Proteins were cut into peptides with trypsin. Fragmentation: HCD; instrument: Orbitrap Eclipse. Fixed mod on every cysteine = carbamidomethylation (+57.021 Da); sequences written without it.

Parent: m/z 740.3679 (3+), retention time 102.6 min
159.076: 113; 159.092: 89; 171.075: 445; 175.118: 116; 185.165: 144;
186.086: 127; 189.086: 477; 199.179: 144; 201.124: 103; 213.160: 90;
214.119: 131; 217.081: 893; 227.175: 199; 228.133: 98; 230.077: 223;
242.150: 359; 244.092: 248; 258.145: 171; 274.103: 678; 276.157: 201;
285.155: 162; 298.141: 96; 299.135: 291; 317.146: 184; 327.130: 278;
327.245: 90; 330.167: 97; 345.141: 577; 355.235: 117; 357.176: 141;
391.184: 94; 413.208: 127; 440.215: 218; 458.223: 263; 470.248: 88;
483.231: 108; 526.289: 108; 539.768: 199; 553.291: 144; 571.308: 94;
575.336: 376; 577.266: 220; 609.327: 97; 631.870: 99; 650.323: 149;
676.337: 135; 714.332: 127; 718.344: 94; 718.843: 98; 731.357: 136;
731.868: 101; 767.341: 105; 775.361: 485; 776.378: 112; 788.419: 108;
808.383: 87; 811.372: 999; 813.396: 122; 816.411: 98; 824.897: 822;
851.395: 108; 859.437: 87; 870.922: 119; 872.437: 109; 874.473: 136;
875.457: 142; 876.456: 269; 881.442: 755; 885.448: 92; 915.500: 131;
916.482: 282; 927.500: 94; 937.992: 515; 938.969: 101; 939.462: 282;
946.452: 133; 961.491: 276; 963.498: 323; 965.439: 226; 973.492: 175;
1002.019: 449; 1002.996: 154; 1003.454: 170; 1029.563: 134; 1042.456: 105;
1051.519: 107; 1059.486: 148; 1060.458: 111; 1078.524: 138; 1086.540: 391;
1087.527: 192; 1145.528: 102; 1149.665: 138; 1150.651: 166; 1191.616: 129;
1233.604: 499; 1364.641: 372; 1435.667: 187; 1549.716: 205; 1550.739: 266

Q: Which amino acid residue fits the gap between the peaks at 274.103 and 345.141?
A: Gap: 71.038 | Match: alanine (A) | Residue mass: 71.037

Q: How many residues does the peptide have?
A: 19 amino acid residues.

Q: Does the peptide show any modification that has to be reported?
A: No, none to report.

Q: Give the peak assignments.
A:
mz,ion
276.157,y2
391.184,y3
577.266,y4
714.332,y5
811.372,y6
939.462,y7
1086.540,y8
1233.604,y9
1364.641,y10
1435.667,y11
718.344,y11++
1549.716,y12
775.361,y12++
824.897,y13++
881.442,y14++
937.992,y15++
973.492,y16++
1002.019,y17++
217.081,b2
274.103,b3
345.141,b4
458.223,b5
571.308,b6
258.145,y2-H2O
872.437,y14-H2O++
327.130,b4-H2O
440.215,b5-H2O
553.291,b6-H2O
813.396,b15-NH3++
189.086,a2
317.146,a4
185.165,int LV-CO
186.086,int NA
199.179,int LL-CO
213.160,int LV
214.119,int VN
227.175,int LL
242.150,int GAL
244.092,int DGA
285.155,int VNA
355.235,int GALL
357.176,int DGAL
159.092,W immonium
718.843,y11++ isotope

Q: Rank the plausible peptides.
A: TDGALLVNAMFFKPHWDEK
Confidence in the match: 0.99

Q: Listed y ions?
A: y2, y3, y4, y5, y6, y7, y8, y9, y10, y11, y12, y13, y14, y15, y16 and y17.

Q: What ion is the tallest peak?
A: m/z 811.372: y6, the last 6 residues (PHWDEK), charge 1+.

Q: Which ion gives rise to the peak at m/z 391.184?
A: That peak, m/z 391.184, is y3: the last 3 residues (DEK), charge 1+.

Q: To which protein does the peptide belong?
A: Serpin H1 (Serpinh1, Q9Z1W7), residues 194 to 212 (not unique: other genes encoding it, 2).